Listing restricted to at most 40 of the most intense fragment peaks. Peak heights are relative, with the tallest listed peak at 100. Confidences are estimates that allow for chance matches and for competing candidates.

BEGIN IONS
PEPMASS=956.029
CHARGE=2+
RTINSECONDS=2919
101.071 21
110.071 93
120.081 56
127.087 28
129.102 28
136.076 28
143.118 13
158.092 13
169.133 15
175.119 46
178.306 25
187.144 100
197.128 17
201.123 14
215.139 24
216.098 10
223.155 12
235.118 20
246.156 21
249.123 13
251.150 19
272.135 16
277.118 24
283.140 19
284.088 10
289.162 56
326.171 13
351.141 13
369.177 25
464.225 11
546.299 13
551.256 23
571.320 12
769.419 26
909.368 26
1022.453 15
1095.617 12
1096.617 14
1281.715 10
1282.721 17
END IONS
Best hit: ITSGASLSVVNLPTPVEAR (prob. 90%)
Molecular formula: C83H143N23O28
Calculated monoisotopic mass: 1910.0473 Da
Explained intensity: 33%
Bonds covered: 7 of 18
Species: Scylla paramamosain
Peak annotations: {"158.092": "y1-NH3", "175.119": "y1", "187.144": "a2", "197.128": "b2-H2O", "215.139": "b2", "216.098": "int(SGA)", "246.156": "y2", "326.171": "int(PVE)", "571.320": "y5", "769.419": "y7", "1095.617": "y10", "1096.617": "y10 13C", "1281.715": "y12"}

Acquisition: The sample is from Scylla paramamosain. The digesting enzyme was trypsin. Instrument: Orbitrap Fusion Lumos; fragmentation: HCD.